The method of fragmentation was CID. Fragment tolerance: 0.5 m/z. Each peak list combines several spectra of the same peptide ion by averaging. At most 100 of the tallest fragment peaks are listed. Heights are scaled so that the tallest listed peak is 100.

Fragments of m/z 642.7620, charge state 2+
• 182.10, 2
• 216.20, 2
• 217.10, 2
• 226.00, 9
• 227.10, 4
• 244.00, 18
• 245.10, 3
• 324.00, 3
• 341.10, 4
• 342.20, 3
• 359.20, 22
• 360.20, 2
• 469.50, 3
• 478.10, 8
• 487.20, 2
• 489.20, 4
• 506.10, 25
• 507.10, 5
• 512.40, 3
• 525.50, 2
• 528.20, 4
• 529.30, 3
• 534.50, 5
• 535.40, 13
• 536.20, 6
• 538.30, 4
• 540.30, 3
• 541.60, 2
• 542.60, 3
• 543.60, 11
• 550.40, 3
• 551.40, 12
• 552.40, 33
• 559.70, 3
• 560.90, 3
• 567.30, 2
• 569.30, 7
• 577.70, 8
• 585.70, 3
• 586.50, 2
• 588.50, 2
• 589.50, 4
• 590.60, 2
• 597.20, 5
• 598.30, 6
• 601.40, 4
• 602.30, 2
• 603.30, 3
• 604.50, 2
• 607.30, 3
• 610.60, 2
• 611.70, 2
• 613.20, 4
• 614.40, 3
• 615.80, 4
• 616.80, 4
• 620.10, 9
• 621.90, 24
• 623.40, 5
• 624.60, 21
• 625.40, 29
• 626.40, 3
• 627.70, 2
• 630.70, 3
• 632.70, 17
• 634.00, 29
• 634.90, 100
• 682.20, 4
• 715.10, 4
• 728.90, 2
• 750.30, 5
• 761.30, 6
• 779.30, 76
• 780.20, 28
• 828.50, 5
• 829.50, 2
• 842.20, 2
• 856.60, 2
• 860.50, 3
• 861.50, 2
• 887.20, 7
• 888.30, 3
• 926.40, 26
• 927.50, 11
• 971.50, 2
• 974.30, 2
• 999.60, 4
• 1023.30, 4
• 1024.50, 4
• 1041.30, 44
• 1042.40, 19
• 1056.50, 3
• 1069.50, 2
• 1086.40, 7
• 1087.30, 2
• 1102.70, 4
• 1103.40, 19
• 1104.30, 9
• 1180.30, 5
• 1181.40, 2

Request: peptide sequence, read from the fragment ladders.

The precursor ion at m/z 642.7620 carries charge 2+, so its neutral mass is 1283.509 Da.

y ladder from the C-terminus, baseline water + proton = 19.018:
y1 182.10: +163.08 = Y
y ion 535.40: +353.30 = a gap of unknown composition
y ion 682.20: +146.80 = F
y ion 779.30: +97.10 = P
y ion 926.40: +147.10 = F
y ion 1041.30: +114.90 = D
From the last y ion to the intact peptide (MH+): 243.22 = possibly D + K/Q, or E + N, or G + W, or R + S

The b ladder begins at 1.007 (a proton) and is read from the N-terminus:
b2 244.00: +242.99 = possibly D + K/Q, or E + N, or G + W, or R + S
b3 359.20: +115.20 = D
b4 506.10: +146.90 = F
b5 603.30: +97.20 = P
b6 750.30: +147.00 = F
b7 887.20: +136.90 = H
b8 974.30: +87.10 = S
b9 1103.40: +129.10 = E
How far from the last b ion to MH+ minus water? 163.11 = Y

Reading, N- to C-terminus: (242.99 Da)DFPFHSEY (unresolved stretches are given as masses).

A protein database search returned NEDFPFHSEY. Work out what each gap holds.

NE weighs 243.086, for the gap of 242.99.
Calculated mass 1283.509 Da; observed 1283.509 Da.

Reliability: 99%
Peak labels: y1 (182.10), y4 (535.40), y5 (682.20), y6 (779.30), y7 (926.40), y8 (1041.30), b2 (244.00), b3 (359.20), b4 (506.10), b5 (603.30), b6 (750.30), b7 (887.20), b8 (974.30), b9 (1103.40), b9++ (552.40), y6-H2O (761.30), y8-H2O (1023.30), b2-H2O (226.00), b3-H2O (341.10), b4-NH3 (489.20), b9-NH3 (1086.40), a2 (216.20), a4 (478.10), parent-H2O++ (634.00), b3 iso1 (360.20), b4 iso1 (507.10), y6 iso1 (780.20), b7 iso1 (888.30), y7 iso1 (927.50), y8 iso1 (1042.40), b9-NH3 iso1 (1087.30), b9 iso1 (1104.30)